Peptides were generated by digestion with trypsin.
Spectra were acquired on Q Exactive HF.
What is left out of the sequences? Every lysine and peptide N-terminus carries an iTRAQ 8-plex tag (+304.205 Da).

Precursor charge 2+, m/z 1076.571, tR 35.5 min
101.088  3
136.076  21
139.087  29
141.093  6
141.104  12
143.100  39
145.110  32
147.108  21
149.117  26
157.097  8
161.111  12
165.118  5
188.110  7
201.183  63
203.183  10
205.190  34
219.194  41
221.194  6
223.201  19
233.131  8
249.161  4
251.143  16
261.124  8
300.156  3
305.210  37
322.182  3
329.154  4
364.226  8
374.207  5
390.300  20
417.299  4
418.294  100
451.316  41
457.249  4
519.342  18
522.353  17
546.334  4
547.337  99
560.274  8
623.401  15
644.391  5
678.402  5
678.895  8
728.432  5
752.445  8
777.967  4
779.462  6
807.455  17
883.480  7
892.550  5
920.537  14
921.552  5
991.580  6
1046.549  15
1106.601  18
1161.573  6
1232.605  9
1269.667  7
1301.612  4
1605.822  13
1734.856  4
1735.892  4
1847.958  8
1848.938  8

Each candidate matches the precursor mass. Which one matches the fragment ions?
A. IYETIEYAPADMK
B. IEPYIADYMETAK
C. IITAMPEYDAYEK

Answer: B

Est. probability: 0.99
Matched peaks:
- imm Y, 136.076
- PY internal, 261.124
- IAD internal, 300.156
- tag ion, 305.210
- PYI internal, 374.207
- a1, 390.300
- b1, 418.294
- y1, 451.316
- a2, 519.342
- y2, 522.353
- b2, 547.337
- PYIAD internal, 560.274
- y3, 623.401
- b3, 644.391
- y4, 752.445
- a4, 779.462
- b4, 807.455
- y5, 883.480
- b5, 920.537
- b6, 991.580
- y6, 1046.549
- b7, 1106.601
- y7, 1161.573
- y8, 1232.605
- b8, 1269.667
- y11, 1605.822
- y12, 1734.856